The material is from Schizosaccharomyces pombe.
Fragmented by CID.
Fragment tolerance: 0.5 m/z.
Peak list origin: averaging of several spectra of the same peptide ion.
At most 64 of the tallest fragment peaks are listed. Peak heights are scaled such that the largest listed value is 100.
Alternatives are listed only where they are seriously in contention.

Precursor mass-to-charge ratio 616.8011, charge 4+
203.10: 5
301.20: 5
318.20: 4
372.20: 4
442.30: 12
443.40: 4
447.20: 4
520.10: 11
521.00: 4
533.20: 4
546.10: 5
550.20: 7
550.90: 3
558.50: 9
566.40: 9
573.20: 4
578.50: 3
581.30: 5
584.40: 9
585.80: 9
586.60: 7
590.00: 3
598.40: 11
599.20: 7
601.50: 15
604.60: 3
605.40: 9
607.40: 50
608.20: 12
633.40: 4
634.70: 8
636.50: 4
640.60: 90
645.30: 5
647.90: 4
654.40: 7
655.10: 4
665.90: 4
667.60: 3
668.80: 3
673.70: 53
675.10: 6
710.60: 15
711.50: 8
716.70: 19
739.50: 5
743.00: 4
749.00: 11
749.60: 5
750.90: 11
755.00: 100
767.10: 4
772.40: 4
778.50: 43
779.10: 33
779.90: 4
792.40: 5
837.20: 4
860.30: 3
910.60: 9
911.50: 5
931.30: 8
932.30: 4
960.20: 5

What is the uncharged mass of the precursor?
Evaluating 4 × (m/z − 1.00728) gives 2463.175 Da.

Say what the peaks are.
442.30: y4 | 636.50: y6 +GH | 585.80: y11^2+ | 654.40: y12^2+ +H | 520.10: y14^3+ +HL | 558.50: y15^3+ +D | 910.60: y16^2+ +F | 607.40: y16^3+ | 960.20: y17^2+ +V | 640.60: y17^3+ | 673.70: y18^3+ +V | 716.70: y19^3+ +E | 755.00: y20^3+ +D | 778.50: y21^3+ +A | 203.10: b2 +MA | 318.20: b3 +D | 447.20: b4 +E | 546.10: b5 +V | 645.30: b6 +V | 792.40: b7 +F | 647.90: b11^2+ | 710.60: y19-H2O^3+ or y13^2+ | 443.40: y4 13C

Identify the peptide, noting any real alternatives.
MADEVVFDHLHATAYQGHPLGR
P(correct): 0.99

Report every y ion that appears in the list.
y4, y6, y11, y12, y14, y15, y16, y17, y18, y19, y20 and y21.

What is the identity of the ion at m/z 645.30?
m/z 645.30 = b6; the first 6 residues (MADEVV), charge 1+.

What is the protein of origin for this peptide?
Probable mitochondrial-processing peptidase subunit beta (qcr1, Q9P7X1), residues 153 to 174.